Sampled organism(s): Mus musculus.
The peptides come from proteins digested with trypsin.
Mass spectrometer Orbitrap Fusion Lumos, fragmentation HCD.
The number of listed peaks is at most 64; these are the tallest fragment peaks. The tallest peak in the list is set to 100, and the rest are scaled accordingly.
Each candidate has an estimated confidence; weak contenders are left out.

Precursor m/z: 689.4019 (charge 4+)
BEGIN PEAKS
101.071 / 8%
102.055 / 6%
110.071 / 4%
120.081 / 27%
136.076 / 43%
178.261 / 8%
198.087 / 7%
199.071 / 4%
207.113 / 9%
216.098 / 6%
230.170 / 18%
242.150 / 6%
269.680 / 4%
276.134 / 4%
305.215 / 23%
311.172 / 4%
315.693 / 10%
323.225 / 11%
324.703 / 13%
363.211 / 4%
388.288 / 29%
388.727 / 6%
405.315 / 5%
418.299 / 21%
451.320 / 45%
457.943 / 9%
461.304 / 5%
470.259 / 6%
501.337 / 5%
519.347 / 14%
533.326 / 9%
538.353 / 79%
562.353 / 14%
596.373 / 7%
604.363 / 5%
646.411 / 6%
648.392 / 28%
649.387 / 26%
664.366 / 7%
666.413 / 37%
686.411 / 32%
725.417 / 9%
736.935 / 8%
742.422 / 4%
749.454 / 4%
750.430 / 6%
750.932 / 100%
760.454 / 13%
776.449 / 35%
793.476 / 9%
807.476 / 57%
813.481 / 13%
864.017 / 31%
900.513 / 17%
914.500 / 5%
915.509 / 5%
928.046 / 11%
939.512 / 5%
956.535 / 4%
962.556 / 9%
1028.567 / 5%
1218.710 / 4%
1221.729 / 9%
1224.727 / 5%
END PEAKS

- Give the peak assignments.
    451.32 y1+
  538.35 y2+
  269.68 y2++
  666.41 y3+
  813.48 y4+
  900.51 y5+
  1028.57 y6+
  418.30 b1+
  519.35 b2+
  648.39 b3+
  776.45 b4+
  939.51 b5+
  686.41 b6++
  750.93 b7++
  807.48 b8++
  864.02 b9++
  928.05 b10++
  649.39 y3-NH3+
  324.70 y3-H2O++
  501.34 b2-H2O+
  742.42 b7-NH3++
  962.56 b11-H2O++
  198.09 internal-QS-H2O
  216.10 internal-QS
  242.15 internal-LQ
  276.13 internal-FQ
  562.35 internal-K[TMTpro]E
  596.37 internal-YK[TMTpro]
  725.42 internal-YK[TMTpro]E
  101.07 imm(Q)
  102.06 imm(E)
  120.08 imm(F)
  136.08 imm(Y)
  305.22 intact tag

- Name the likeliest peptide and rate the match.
  1. [TMTpro]-LTEQYK[TMTpro]ELLQSFQSK[TMTpro] (secure)

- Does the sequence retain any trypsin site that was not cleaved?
  1 altogether: after K6.